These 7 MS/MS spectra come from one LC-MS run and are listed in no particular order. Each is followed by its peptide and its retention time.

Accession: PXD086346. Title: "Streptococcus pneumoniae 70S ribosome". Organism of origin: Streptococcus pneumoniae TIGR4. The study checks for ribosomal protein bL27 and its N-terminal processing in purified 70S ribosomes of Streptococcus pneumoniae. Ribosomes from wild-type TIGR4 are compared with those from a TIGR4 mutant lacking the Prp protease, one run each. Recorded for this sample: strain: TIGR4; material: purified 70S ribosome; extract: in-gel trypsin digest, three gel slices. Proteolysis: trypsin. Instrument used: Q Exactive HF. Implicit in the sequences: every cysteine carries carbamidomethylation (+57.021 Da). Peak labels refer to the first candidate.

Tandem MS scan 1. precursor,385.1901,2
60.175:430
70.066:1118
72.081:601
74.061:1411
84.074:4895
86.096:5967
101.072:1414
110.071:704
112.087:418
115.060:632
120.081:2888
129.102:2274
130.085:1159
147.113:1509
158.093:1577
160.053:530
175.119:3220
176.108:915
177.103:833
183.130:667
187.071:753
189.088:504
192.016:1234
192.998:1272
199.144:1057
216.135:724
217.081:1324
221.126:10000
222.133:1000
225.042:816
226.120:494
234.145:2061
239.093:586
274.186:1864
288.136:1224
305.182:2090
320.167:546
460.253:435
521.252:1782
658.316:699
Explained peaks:
147.113 → y1
234.145 → y2
305.182 → y3
521.252 → y5
129.102 → y1-H2O
130.085 → y1-NH3
216.135 → y2-H2O
74.061 → a1
221.126 → a2
120.081 → imm. F
222.133 → a2 iso1
Call: TFSEASK
Reliability: 98%
Elution time: 14.6 minutes

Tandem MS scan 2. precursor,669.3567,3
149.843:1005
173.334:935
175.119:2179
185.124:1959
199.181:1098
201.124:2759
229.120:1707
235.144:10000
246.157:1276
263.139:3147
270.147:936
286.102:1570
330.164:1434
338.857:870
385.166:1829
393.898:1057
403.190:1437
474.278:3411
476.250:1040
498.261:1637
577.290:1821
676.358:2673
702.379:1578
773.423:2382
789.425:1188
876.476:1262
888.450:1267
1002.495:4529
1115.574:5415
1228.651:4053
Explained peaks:
175.119 → y1
474.278 → y4
702.379 → y6
773.423 → y7
888.450 → y8
1002.495 → y9
1115.574 → y10
1228.651 → y11
263.139 → b2
235.144 → a2
Call: YVIDTSVILNDALDNGKR
Reliability: 99%
Probably mixed in: DLTTDLLINESIVTTEAR [z=3] - y2 246.157, b3 330.164, y5 577.290, y6 676.358, y8 876.476
Elution time: 82.0 minutes

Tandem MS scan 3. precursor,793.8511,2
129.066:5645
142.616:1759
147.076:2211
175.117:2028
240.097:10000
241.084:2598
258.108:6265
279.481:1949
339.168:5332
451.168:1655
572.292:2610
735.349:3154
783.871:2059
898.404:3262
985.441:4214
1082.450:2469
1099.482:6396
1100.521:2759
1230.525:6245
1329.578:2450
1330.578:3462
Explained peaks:
175.117 → y1
572.292 → y4
735.349 → y5
898.404 → y6
985.441 → y7
1099.482 → y8
1230.525 → y9
1329.578 → y10
258.108 → b2
1082.450 → y8-NH3
240.097 → b2-H2O
241.084 → b2-NH3
339.168 → b3-H2O
1330.578 → y10 iso1
Call: EQVMNSYYYAYR
Reliability: 99%
Elution time: 56.4 minutes

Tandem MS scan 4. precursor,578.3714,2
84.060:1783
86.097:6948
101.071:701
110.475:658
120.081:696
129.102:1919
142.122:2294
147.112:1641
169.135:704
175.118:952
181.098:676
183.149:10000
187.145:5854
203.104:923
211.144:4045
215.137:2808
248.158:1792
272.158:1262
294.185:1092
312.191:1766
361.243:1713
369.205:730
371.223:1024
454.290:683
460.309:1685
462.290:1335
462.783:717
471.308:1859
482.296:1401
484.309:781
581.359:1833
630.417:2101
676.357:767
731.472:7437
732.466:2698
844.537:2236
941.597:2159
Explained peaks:
147.112 → y1
248.158 → y2
361.243 → y3
460.309 → y4
630.417 → y6
731.472 → y7
844.537 → y8
941.597 → y9
471.308 → y9++
215.137 → b2
312.191 → b3
129.102 → y1-H2O
462.290 → y9-H2O++
462.783 → y9-NH3++
294.185 → b3-H2O
187.145 → a2
183.149 → PL-CO internal
211.144 → PL internal
272.158 → LTG internal
482.296 → PLTGI internal
581.359 → PLTGIV internal
86.097 → imm. L/I
Call: ITPLTGIVLTK
Reliability: 99%
Elution time: 68.7 minutes

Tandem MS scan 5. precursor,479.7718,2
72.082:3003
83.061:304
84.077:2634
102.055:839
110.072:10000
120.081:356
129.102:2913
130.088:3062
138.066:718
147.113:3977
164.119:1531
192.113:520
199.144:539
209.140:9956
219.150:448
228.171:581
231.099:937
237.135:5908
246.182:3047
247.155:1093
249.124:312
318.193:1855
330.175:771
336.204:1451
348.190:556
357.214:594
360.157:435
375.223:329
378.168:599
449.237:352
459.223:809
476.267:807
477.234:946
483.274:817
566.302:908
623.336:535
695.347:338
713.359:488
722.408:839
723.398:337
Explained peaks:
147.113 → y1
246.182 → y2
375.223 → y3
476.267 → y4
623.336 → y5
722.408 → y6
237.135 → b2
336.204 → b3
483.274 → b4
713.359 → b6
129.102 → y1-H2O
130.088 → y1-NH3
228.171 → y2-H2O
357.214 → y3-H2O
318.193 → b3-H2O
566.302 → b5-H2O
695.347 → b6-H2O
209.140 → a2
199.144 → VV internal
231.099 → TE internal
249.124 → FT internal
348.190 → VFT internal
360.157 → FTE-H2O internal
378.168 → FTE internal
477.234 → VFTE internal
72.082 → imm. V
102.055 → imm. E
110.072 → imm. H
120.081 → imm. F
Call: HVVFTEVK
Reliability: 99%
Elution time: 41.8 minutes

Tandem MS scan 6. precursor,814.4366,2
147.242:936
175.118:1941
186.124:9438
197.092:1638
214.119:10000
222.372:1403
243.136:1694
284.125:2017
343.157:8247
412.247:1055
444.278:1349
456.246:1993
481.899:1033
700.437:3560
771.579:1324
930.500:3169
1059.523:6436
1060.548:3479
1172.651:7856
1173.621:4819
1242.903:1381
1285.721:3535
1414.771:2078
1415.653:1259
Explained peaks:
175.118 → y1
700.437 → y6
930.500 → y8
1059.523 → y9
1285.721 → y11
1414.771 → y12
214.119 → b2
343.157 → b3
456.246 → b4
197.092 → b2-NH3
186.124 → a2
243.136 → EI internal
Call: NVEIIEDDKQGVIR
Reliability: 99%
Elution time: 53.5 minutes

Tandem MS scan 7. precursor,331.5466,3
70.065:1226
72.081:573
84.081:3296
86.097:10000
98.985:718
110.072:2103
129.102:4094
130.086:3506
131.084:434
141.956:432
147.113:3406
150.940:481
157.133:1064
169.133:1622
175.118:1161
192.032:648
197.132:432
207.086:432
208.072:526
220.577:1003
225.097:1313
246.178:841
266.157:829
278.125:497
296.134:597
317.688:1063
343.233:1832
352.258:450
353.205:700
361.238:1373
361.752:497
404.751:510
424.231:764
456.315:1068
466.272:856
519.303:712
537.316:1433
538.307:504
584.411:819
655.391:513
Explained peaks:
147.113 → y1
246.178 → y2
343.233 → y3
456.315 → y4
584.411 → y5
361.238 → y6++
404.751 → y7++
537.316 → b5
129.102 → y1-H2O
130.086 → y1-NH3
519.303 → b5-H2O
157.133 → a2
207.086 → SH-H2O internal
225.097 → SH internal
266.157 → HK internal
278.125 → ASH-H2O internal
296.134 → ASH internal
424.231 → ASHK internal
466.272 → SHKL internal
70.065 → imm. P
72.081 → imm. V
84.081 → imm. K-NH3
86.097 → imm. L/I
110.072 → imm. H
Call: LASHKLPVK
Reliability: 99%
Elution time: 31.7 minutes